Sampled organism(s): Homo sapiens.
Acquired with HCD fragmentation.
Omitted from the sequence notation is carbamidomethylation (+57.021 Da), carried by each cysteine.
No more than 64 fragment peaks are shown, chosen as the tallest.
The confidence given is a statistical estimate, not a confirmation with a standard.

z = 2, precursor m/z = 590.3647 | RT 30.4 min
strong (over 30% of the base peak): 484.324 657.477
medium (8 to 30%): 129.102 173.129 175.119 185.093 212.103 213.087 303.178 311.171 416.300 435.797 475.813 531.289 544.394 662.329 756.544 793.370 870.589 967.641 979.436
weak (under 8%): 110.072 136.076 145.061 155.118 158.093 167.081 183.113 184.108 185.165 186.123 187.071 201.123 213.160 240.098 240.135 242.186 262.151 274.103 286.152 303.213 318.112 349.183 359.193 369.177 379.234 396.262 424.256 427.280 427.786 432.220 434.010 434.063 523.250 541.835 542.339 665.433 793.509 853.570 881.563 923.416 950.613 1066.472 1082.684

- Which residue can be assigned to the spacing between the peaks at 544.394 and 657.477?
  Difference 113.083, in line with leucine or isoleucine (L/I) (residue mass 113.084).

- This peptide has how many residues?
  Peptide length = 10 residues.

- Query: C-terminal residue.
  Arginine [R].

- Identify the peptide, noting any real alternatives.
  1. PDPNVIKLKR (99%)

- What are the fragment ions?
  175.119 y1 | 303.213 y2 | 416.300 y3 | 544.394 y4 | 657.477 y5 | 756.544 y6 | 870.589 y7 | 435.797 y7++ | 967.641 y8 | 484.324 y8++ | 541.835 y9++ | 213.087 b2 | 523.250 b5 | 158.093 y1-NH3 | 853.570 y7-NH3 | 427.280 y7-NH3++ | 950.613 y8-NH3 | 475.813 y8-NH3++ | 185.093 a2 | 184.108 internal PN-CO | 185.165 internal VI-CO | 212.103 internal PN | 213.160 internal VI | 242.186 internal IK | 311.171 internal PNV | 424.256 internal PNVI | 665.433 internal PNVIKL